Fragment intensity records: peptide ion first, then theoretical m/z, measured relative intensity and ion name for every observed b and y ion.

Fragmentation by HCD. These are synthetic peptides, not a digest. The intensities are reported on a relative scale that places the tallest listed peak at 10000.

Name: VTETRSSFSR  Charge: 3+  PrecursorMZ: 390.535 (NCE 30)
    175.119 500 <y1>
    201.123 300 <b2>
    262.151 100 <y2>
    370.196 100 <y6(2+)>
    409.219 200 <y3>
    420.720 3401 <y7(2+)>
    485.241 3701 <y8(2+)>
    496.251 300 <y4>
    535.765 10000 <y9(2+)>
    583.283 800 <y5>

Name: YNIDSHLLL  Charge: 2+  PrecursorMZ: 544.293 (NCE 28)
    132.102 2100 <y1>
    245.186 1600 <y2>
    278.114 10000 <b2>
    365.661 900 <b6(2+)>
    391.198 500 <b3>
    405.740 100 <y7(2+)>
    422.203 1700 <b7(2+)>
    478.745 400 <b8(2+)>
    495.329 600 <y4>
    506.225 100 <b4>
    582.361 1700 <y5>
    697.388 3701 <y6>
    730.315 1700 <b6>
    810.472 5801 <y7>
    843.400 2800 <b7>
    924.515 3401 <y8>
    956.484 1300 <b8>

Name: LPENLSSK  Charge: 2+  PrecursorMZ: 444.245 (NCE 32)
    147.113 1400 <y1>
    211.144 300 <b2>
    234.145 1500 <y2>
    321.177 1100 <y3>
    387.703 10000 <y7(2+)>
    434.261 500 <y4>
    454.230 600 <b4>
    548.304 1801 <y5>
    677.346 3000 <y6>
    774.399 3401 <y7>

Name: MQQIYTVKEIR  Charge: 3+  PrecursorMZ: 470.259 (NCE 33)
    175.119 4255 <y1>
    260.106 4148 <b2>
    273.174 851 <y4(2+)>
    288.203 9043 <y2>
    322.708 958 <y5(2+)>
    373.232 3086 <y6(2+)>
    388.165 1277 <b3>
    417.246 4148 <y3>
    454.764 6597 <y7(2+)>
    501.249 638 <b4>
    511.306 3191 <y8(2+)>
    545.341 9253 <y4>
    575.335 2021 <y9(2+)>
    644.409 5107 <y5>
    664.312 213 <b5>
    745.457 7764 <y6>
    908.520 10000 <y7>
    1021.604 2234 <y8>

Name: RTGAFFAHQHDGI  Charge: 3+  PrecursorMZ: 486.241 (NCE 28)
    132.102 1818 <y1>
    189.123 1818 <y2>
    304.150 909 <y3>
    353.667 3636 <y6(2+)>
    376.198 909 <b7(2+)>
    386.215 2727 <b4>
    389.186 1818 <y7(2+)>
    441.209 1818 <y4>
    444.727 1818 <b8(2+)>
    462.720 909 <y8(2+)>
    508.757 2727 <b9(2+)>
    533.283 10000 <b5>
    569.268 1818 <y5>
    577.286 3636 <b10(2+)>
    634.800 4545 <b11(2+)>
    663.310 5455 <b12(2+)>
    680.352 4545 <b6>
    706.327 3636 <y6>
    751.389 3636 <b7>
    777.364 2727 <y7>
    1016.506 909 <b9>

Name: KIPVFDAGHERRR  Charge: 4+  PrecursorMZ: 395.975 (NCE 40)
    175.119 10000 <y1>
    242.186 1231 <b2>
    244.164 616 <y3(2+)>
    270.820 308 <y6(3+)>
    294.499 616 <y7(3+)>
    308.686 154 <y4(2+)>
    331.220 616 <y2>
    339.239 1077 <b3>
    377.215 462 <y5(2+)>
    405.726 1385 <y6(2+)>
    438.307 1077 <b4>
    441.244 6615 <y7(2+)>
    447.237 154 <y11(3+)>
    487.321 462 <y3>
    498.758 2923 <y8(2+)>
    572.292 2770 <y9(2+)>
    621.826 923 <y10(2+)>

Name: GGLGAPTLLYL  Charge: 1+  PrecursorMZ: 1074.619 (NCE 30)
    285.156 3000 <b4>
    295.165 3000 <y2>
    356.193 7700 <b5>
    554.293 2800 <b7>
    667.377 10000 <b8>
    719.434 9502 <y6>
    780.461 5000 <b9>
    790.471 1400 <y7>
    943.525 1899 <b10>

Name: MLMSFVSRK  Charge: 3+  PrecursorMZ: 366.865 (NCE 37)
    147.113 2900 <y1>
    245.132 4600 <b2>
    303.214 700 <y2>
    318.695 600 <y5(2+)>
    362.211 1200 <y6(2+)>
    390.246 8599 <y3>
    489.314 9600 <y4>
    636.383 4700 <y5>
    723.415 10000 <y6>
    854.455 2400 <y7>

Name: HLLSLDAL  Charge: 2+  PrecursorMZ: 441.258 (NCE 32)
    132.102 10000 <y1>
    203.139 3301 <y2>
    251.150 9102 <b2>
    364.234 2700 <b3>
    451.266 5000 <b4>
    564.350 1801 <b5>
    679.377 9902 <b6>
    750.414 2000 <b7>

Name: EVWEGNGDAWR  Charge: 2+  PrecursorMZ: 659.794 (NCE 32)
    175.119 2200 <y1>
    229.118 300 <b2>
    361.198 800 <y2>
    415.198 400 <b3>
    432.235 2600 <y3>
    545.739 700 <y9(2+)>
    604.284 1801 <y5>
    718.327 2600 <y6>
    775.348 10000 <y7>
    887.353 500 <b8>
    904.391 6499 <y8>
    1090.470 3899 <y9>

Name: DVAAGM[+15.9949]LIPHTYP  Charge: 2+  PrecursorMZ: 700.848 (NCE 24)
    116.071 3201 <y1>
    215.103 3101 <b2>
    279.134 500 <y2>
    286.140 5498 <b3>
    357.177 1500 <b4>
    414.198 800 <b5>
    517.241 500 <y4>
    522.763 600 <y9(2+)>
    558.281 600 <y10(2+)>
    561.234 1100 <b6>
    561.784 400 <b11(2+)>
    593.800 1801 <y11(2+)>
    614.293 10000 <y5>
    643.334 1100 <y12(2+)>
    674.318 2800 <b7>
    727.377 2400 <y6>
    787.402 3601 <b8>
    840.461 1200 <y7>
    987.497 1000 <y8>
    1044.518 4900 <y9>
    1115.555 1801 <y10>
    1186.593 1400 <y11>
    1285.625 1200 <b12>

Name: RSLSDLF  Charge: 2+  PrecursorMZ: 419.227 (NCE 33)
    166.086 3000 <y1>
    357.224 300 <b3>
    444.257 200 <b4>
    559.283 10000 <b5>
    672.367 1300 <b6>